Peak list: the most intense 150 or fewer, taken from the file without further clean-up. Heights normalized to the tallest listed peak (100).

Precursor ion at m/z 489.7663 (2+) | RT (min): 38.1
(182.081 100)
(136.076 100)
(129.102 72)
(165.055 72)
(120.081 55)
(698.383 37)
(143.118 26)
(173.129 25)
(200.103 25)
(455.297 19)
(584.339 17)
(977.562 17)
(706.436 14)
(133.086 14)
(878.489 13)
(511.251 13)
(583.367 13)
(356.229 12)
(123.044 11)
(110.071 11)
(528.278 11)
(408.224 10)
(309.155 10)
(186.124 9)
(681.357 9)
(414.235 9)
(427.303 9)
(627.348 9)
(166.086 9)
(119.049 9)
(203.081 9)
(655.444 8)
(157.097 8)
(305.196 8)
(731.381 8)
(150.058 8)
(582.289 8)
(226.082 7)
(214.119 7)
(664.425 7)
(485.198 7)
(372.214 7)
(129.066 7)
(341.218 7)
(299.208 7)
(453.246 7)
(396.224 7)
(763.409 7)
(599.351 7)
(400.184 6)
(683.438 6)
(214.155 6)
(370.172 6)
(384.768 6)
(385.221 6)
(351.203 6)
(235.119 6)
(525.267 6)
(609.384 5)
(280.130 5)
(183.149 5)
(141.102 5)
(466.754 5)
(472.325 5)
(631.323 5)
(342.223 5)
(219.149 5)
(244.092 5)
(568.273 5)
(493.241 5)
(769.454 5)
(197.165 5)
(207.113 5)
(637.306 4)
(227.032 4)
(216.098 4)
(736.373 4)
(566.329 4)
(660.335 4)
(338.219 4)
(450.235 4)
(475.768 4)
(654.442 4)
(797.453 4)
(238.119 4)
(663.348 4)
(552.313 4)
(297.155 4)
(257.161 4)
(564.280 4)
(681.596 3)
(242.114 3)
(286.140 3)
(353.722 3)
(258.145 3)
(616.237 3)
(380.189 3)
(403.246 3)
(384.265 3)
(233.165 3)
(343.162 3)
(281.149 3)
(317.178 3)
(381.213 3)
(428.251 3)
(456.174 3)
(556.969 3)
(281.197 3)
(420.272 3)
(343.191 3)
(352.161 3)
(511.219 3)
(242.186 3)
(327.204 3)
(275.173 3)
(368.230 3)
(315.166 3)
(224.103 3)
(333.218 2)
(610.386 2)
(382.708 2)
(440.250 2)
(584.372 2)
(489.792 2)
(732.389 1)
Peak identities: y1 +Y 182.081 | y2 +V 281.149 | b3 +GLK 299.208 | b4 +G 356.229 | b5 +V 455.297 | b6 +E 584.339 | b7 +N 698.383 | b8 +V 797.453 | b3-H2O 281.197 | b4-H2O 338.219 | b5-H2O^2+ 219.149 | b6-H2O 566.329 | b7-NH3 681.357 | a2 143.118 | a5 427.303 | a8 769.454 | int(GVE) 286.140 | int(VEN) 343.162 | int(GVEN) 400.184 | int(KGVE) 414.235 | imm(Y) 136.076
Interpretation: GLKGVENVY
Assignment confidence: confident, 98%
PTMs: none | Calculated mass: 977.5182 Da | Error: -0.2 ppm | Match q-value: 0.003 | Measured neutral mass: 977.518 Da

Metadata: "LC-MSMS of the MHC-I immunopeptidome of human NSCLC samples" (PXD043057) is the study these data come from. Taxonomy: Homo sapiens. Recorded for this sample: material: lung tumor tissue; clinical group: non-small cell lung carcinoma; extract: MHC class I immunoprecipitation (W6/32), eluted peptides. The peptides were not produced by a protease digestion step. Spectra from orbitrap.